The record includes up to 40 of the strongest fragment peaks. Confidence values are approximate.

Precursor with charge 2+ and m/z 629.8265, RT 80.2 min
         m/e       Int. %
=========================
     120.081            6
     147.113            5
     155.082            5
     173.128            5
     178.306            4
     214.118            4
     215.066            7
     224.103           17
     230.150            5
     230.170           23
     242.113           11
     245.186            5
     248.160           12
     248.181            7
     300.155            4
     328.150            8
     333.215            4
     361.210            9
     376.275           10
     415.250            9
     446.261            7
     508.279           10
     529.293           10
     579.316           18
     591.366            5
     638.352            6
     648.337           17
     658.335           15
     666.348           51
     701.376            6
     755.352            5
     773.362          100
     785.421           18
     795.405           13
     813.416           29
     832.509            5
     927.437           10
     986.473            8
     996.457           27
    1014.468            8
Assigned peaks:
m/z 245.186: y2
m/z 415.250: b2
m/z 529.293: b3
m/z 658.335: b4
m/z 773.362: b5
m/z 927.437: b7
m/z 1014.468: b8
m/z 755.352: b5-H2O
m/z 996.457: b8-H2O
m/z 986.473: a8
m/z 224.103: int PGS-H2O
m/z 242.113: int PGS
m/z 230.170: intact tag
Likeliest peptide: (+229.16)-GQNEDPGSLL, 0.99
Mods: a TMT 6/10/11-plex tag on the N-terminus | Chemical formula: C50[13C]4H88N13[15N]O20 | Calculated mass: 1257.6404 Da | Intensity explained: 47% | Bond coverage: 6 of 9 | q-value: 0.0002 | Species: Mus musculus | Precursor neutral mass: 1257.638 Da | Peptide ends: one end was not made by the enzyme | Residues the ladder does not order: G1-Q2, P6-G7

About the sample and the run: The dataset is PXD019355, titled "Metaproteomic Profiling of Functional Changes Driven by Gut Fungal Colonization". Source species: Mus musculus. Conditions of this sample: material: jejunal tissue. Enzyme: trypsin. Instrument: Orbitrap Fusion Lumos, HCD.